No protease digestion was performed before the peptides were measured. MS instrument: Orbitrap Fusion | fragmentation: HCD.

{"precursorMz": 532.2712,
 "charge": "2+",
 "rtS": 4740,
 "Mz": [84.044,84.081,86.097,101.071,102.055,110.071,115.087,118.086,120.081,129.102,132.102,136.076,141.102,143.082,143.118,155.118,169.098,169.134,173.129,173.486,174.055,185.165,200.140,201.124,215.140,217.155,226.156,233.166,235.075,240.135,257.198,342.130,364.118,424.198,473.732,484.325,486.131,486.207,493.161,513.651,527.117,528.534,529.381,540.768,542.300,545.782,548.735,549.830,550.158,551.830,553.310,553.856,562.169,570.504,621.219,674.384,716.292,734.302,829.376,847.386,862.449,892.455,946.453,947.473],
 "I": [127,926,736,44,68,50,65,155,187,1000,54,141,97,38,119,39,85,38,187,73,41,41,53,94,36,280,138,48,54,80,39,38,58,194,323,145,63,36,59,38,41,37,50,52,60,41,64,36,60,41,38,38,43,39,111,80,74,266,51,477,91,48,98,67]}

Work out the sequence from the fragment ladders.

The precursor sits at m/z 532.2712 with charge 2+, so the neutral mass is 1062.528 Da.

b ladder as read from the N-terminus, with a proton (1.007) as the base:
b2 235.075: +234.068 = a gap, perhaps C + M, or M(+15.99) + S
b3 364.118: +129.043 = E
b4 493.161: +129.043 = E
b5 621.219: +128.058 = Q
b6 734.302: +113.083 = L/I
b7 847.386: +113.084 = L/I
b8 946.453: +99.067 = V
From the last b ion to the whole peptide (MH+ - H2O): 99.07 = V

Reading, N- to C-terminus: <gap 234.068>EEQLLVV (unresolved stretches are given as masses). L stands for leucine or isoleucine, which have the same mass.

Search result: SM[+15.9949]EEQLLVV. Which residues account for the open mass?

SM[+15.9949] weighs 234.067, for the gap of 234.068.
Whole peptide: calculated 1062.527 Da, measured 1062.528.

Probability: 0.99
Peak labels:
84.04 E-H2O immonium
86.10 L/I immonium
101.07 Q immonium
102.06 E immonium
118.09 y1
217.16 y2
235.08 b2
364.12 b3
493.16 b4
621.22 b5
716.29 b6-H2O
734.30 b6
829.38 b7-H2O
847.39 b7
946.45 b8